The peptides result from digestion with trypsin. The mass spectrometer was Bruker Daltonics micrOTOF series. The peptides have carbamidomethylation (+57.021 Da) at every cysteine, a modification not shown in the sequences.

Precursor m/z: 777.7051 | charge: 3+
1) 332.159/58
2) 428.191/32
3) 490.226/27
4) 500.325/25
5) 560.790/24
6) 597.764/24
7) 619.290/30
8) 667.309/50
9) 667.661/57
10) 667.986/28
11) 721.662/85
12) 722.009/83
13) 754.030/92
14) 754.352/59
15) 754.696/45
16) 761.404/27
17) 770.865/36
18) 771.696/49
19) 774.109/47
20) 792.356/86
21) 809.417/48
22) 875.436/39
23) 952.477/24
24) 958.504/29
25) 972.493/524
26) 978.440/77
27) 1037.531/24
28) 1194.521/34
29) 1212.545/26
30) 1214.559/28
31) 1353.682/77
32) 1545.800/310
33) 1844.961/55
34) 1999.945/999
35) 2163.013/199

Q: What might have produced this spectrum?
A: APYPEAYWFSFPNTCPQKK - 99%

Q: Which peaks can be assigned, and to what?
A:
* 500.325 = y4
* 761.404 = y6
* 875.436 = y7
* 972.493 = y8
* 1353.682 = y11
* 1999.945 = y16
* 2163.013 = y17
* 754.030 = y18(3+)
* 332.159 = b3
* 792.356 = b7
* 978.440 = b8
* 1212.545 = b10
* 1194.521 = b10-H2O
* 771.696 = prec-H2O(3+)